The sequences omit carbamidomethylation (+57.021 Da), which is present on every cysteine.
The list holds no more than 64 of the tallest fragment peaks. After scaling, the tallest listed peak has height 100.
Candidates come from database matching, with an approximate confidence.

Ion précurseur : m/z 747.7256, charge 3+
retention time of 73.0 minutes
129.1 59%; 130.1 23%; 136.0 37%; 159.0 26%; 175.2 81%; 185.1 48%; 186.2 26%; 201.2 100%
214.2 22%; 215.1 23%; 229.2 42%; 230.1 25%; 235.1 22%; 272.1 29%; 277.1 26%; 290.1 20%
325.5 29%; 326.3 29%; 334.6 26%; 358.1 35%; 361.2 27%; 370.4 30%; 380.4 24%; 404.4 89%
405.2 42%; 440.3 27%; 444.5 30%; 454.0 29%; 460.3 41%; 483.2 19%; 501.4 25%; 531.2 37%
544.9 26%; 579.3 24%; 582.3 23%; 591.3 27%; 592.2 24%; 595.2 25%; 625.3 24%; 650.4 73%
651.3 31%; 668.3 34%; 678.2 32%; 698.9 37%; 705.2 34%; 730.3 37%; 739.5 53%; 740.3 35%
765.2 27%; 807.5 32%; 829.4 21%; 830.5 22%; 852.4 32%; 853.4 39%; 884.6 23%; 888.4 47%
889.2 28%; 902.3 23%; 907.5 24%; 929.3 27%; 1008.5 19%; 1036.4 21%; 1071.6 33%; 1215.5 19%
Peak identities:
mz,ion
129.1,a1
175.2,y1
370.4,y7++
380.4,b7++
460.3,y4
483.2,y9++
501.4,b9++
531.2,y5
544.9,b10++
579.3,b11-H2O++
591.3,b5
668.3,y6
739.5,y7
852.4,y8
888.4,b8
Plausible peptides:
- RSEFAPAELSSTLLAHAGVER, probability 99%
Formula: C97H157N29O32 | Calculated monoisotopic mass: 2240.1549 Da | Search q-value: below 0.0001 | Neutral mass: 2240.155 Da | Residues the ladder does not order: R1-A5, P6-A7, S11-T12, G18-E20

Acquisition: The sample was sourced from Mycolicibacterium smegmatis. Whole-cell proteomics of Mycobacterium smegmatis wild type and a nagA deletion mutant grown in 7H9 medium to mid-exponential phase. The study asks how loss of the GlcNAc-6-P deacetylase NagA changes cell wall related protein abundance. The proteins had been digested by trypsin. The peptides were measured on Orbitrap Fusion. Low-resolution MS/MS; allow 0.5 m/z on fragment masses.